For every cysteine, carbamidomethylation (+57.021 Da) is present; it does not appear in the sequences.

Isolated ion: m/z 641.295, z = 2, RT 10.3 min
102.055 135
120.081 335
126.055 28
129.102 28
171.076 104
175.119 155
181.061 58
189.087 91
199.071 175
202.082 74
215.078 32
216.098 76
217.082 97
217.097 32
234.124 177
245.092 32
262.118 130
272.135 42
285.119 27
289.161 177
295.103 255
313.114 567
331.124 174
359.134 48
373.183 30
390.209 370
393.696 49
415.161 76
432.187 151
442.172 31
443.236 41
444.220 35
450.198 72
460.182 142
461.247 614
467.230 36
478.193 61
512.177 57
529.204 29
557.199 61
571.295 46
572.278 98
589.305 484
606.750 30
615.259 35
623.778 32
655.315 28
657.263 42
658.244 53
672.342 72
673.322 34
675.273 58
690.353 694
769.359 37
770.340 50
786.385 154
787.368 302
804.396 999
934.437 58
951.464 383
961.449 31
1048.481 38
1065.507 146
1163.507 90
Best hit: ESNFNTQATNR
Estimated probability: 0.99
Elemental formula: C51H80N18O21
Calculated mass: 1280.5745 Da
Protein: Lysozyme C (LYZ, P00698)
Measured neutral mass: 1280.575 Da
Ions assigned: y7 (804.396), y6 (690.353), y4 (461.247), b3-H2O (313.114), y5 (589.305), y8 (951.464), y3 (390.209), imm F (120.081), y7-NH3 (787.368), int(NF-CO) (234.124), y2 (289.161), b2-H2O (199.071), b3 (331.124), y1 (175.119), y7-H2O (786.385), y9 (1065.507), b4-H2O (460.182), a1 (102.055), int(NF) (262.118), y5-NH3 (572.278), b2 (217.082), a2 (189.087), int(NT) (216.098), int(SN) (202.082), a4 (450.198), y6-H2O (672.342), b4 (478.193), b6-H2O (675.273), y8-NH3 (934.437), y7-H2O^2 (393.696), y5-H2O (571.295), y2-NH3 (272.135), y4-H2O (443.236), y9-NH3 (1048.481), y8-H2O^2 (467.230), y4-NH3 (444.220), y6-NH3 (673.322), y3-NH3 (373.183)

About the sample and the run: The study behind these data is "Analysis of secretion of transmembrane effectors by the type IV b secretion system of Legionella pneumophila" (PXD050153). Sample origin: Legionella pneumophila. Protease for the digest: trypsin. These are HCD spectra acquired on Q Exactive.